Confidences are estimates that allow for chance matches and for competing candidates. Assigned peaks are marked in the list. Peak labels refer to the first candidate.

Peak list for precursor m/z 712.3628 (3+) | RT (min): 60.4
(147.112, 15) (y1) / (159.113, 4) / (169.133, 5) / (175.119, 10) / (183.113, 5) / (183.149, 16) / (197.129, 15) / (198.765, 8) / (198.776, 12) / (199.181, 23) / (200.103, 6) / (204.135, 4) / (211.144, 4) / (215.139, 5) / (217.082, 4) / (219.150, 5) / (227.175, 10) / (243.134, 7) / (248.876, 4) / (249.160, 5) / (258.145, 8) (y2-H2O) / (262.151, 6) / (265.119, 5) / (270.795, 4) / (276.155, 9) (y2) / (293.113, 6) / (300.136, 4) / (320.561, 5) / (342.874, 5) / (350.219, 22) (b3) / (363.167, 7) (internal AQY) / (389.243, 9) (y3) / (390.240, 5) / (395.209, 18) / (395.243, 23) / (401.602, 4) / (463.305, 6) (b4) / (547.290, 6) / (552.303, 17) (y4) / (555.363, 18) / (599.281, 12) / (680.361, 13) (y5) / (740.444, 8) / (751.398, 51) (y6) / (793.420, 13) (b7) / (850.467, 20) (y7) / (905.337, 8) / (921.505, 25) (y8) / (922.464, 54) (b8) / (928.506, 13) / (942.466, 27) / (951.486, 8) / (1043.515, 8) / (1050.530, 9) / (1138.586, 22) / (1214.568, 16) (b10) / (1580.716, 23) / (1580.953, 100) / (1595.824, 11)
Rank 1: VIHITNDEYEAVAQYIEK
Confidence: high
Chemical formula: C96H147N23O32
Monoisotopic mass: 2134.0582 Da
Mass error: +3.9 ppm
Cleavages seen: 12 of 17
Source protein: DDRGK domain-containing protein 1 (G4VLV7)
Residues: 252-269
Observed mass: 2134.067 Da
Stretches of unproven order: V1-H3, T5-D7, Y9-E10

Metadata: The sample under study is from Schistosoma mansoni. Recorded for this sample: material: esophageal fragment; time: adult, 45 days after mouse infection. The digesting enzyme was trypsin.